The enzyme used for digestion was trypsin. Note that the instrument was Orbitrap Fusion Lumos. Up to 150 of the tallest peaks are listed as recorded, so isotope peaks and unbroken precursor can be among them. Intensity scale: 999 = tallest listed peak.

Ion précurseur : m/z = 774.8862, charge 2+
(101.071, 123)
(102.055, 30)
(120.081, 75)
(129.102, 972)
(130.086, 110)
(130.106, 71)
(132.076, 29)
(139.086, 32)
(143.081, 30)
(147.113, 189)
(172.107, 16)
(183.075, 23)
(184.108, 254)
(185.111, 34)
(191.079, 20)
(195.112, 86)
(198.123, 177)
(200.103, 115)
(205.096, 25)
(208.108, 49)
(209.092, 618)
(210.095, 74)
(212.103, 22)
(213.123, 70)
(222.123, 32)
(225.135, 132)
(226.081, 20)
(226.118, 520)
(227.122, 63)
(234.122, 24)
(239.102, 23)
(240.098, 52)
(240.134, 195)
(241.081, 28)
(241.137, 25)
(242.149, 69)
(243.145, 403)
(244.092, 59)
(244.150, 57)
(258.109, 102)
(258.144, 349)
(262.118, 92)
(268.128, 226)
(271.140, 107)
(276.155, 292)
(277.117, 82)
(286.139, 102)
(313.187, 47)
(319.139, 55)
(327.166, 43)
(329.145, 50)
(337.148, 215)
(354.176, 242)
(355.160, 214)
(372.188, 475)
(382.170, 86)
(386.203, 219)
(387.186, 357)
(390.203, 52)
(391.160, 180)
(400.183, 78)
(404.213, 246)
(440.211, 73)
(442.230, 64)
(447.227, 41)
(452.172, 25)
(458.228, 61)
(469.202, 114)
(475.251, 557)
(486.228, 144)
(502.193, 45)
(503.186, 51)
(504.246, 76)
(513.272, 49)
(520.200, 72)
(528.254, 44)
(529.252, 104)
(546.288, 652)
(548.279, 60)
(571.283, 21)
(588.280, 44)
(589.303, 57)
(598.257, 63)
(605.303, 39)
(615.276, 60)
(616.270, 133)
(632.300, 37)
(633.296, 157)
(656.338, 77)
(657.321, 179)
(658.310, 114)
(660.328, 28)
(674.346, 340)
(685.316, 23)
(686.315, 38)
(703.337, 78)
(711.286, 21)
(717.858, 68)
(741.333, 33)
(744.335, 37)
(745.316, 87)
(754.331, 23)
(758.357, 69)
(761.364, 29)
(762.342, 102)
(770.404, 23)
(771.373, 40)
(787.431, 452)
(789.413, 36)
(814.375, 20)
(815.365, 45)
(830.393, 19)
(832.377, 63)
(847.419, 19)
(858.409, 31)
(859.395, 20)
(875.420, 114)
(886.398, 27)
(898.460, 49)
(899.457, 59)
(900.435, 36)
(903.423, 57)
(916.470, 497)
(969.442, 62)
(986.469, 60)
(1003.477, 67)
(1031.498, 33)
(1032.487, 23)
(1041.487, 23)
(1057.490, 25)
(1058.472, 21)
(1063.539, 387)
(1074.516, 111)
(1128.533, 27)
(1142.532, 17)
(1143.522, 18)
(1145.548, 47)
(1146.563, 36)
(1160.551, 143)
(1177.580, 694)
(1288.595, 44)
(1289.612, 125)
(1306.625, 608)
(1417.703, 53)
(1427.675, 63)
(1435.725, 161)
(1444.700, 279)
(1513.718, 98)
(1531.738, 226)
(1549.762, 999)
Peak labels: 147.113 is y1+ +K, 276.155 is y2+ +E, 404.213 is y3+ +Q, 475.251 is y4+ +A, 546.288 is y5+ +A, 674.346 is y6+ +Q, 787.431 is y7+ +L, 916.470 is y8+ +E, 1063.539 is y9+ +F, 1177.580 is y10+ +N, 589.303 is y10++, 1306.625 is y11+ +E, 717.858 is y12++ +K, 243.145 is b2+ +NK, 372.188 is b3+ +E, 486.228 is b4+ +N, 633.296 is b5+ +F, 762.342 is b6+ +E, 875.420 is b7+ +L, 1003.477 is b8+ +Q, 1074.516 is b9+ +A, 1145.548 is b10+ +A, 129.102 is y1-H2O+, 130.086 is y1-NH3+, 258.144 is y2-H2O+, 386.203 is y3-H2O+, 387.186 is y3-NH3+, 458.228 is y4-NH3+, 529.252 is y5-NH3+, 656.338 is y6-H2O+, 657.321 is y6-NH3+, 770.404 is y7-NH3+, 898.460 is y8-H2O+, 899.457 is y8-NH3+, 1160.551 is y10-NH3+, 1288.595 is y11-H2O+, 1289.612 is y11-NH3+, 1417.703 is y12-NH3+, 225.135 is b2-H2O+, 226.118 is b2-NH3+, 354.176 is b3-H2O+, 355.160 is b3-NH3+, 469.202 is b4-NH3+, 616.270 is b5-NH3+, 744.335 is b6-H2O+, 745.316 is b6-NH3+, 858.409 is b7-NH3+, 986.469 is b8-NH3+, 1057.490 is b9-NH3+, 1128.533 is b10-NH3+, 605.303 is a5+, 143.081 is int AA, 172.107 is int QA-CO, 200.103 is int QA, 226.081 is int EN-H2O, 234.122 is int NF-CO, 240.098 is int QE-H2O, 242.149 is int LQ, 244.092 is int EN, 258.109 is int QE, 262.118 is int NF, 271.140 is int QAA, 277.117 is int FE, 313.187 is int LQA, 329.145 is int AQE, 390.203 is int FEL, 391.160 is int ENF, 400.183 is int AAQE, 442.230 is int ELQA, 504.246 is int NFEL, 520.200 is int ENFE, 101.071 is imm Q, 102.055 is imm E, 120.081 is imm F, 130.106 is y1-H2O+ iso1, 227.122 is b2-NH3+ iso1, 244.150 is b2+ iso1
Match: NKENFELQAAQEK - 99%
PTMs: none
Calculated mass: 1547.7580 Da
Error: -0.1 ppm
Explained intensity: 68%
Bonds covered: 12 of 12
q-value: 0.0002
Observed mass: 1547.758 Da
Stretches of unproven order: none